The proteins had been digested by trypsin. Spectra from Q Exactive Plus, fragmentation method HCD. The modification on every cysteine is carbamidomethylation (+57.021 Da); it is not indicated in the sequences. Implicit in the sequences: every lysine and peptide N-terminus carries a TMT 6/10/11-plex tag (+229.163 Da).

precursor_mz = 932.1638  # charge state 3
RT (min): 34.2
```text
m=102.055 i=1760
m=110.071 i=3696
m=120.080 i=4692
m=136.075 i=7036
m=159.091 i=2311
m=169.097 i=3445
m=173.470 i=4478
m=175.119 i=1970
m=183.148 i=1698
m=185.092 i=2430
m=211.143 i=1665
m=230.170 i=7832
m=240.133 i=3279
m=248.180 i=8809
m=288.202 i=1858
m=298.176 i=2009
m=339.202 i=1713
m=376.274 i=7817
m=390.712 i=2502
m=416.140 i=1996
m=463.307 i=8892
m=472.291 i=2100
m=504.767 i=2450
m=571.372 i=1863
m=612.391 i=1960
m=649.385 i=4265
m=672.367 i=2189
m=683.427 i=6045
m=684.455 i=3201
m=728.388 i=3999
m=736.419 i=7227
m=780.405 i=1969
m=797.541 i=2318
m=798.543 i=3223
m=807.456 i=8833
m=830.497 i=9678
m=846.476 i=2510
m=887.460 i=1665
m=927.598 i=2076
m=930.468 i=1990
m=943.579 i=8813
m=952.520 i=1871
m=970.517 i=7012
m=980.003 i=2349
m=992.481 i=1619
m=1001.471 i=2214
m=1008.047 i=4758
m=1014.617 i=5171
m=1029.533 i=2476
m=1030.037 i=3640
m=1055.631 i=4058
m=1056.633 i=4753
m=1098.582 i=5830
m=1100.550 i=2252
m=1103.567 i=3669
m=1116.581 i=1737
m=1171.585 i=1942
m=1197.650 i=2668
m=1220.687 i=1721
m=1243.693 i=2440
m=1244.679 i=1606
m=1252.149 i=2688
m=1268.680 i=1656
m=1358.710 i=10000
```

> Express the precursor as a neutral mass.
2793.470 Da = 3 × (m/z − 1.00728).

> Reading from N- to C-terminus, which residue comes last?
K, lysine.

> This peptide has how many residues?
Residue count: 22.

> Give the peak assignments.
376.274: y1 | 463.307: y2 | 649.385: y3 | 736.419: y4 | 807.456: y5 | 970.517: y6 | 1098.582: y7 | 1197.650: y8 | 1268.680: y9 | 612.391: b4 | 683.427: b5 | 830.497: b6 | 943.579: b7 | 1014.617: b8 | 1243.693: b10 | 1358.710: b11 | 169.097: internal PA | 240.133: internal PAA | 339.202: internal PAAV | 416.140: internal ANDD | 120.080: F immonium | 136.075: Y immonium | 159.091: W immonium | 230.170: tag ion

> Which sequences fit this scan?
PTLAAFLANDDPAAVQYASWSK
Estimated probability: 99%

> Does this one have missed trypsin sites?
None were missed.

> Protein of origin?
Methylenetetrahydrofolate dehydrogenase [NAD(+)] (CTHT_0009210, G0S093, Chaetomium thermophilum), residues 45 to 66.

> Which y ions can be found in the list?
y1, y2, y3, y4, y5, y6, y7, y8 and y9.

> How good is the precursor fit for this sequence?
Calculated m/z: 932.1654; error: -1.7 ppm.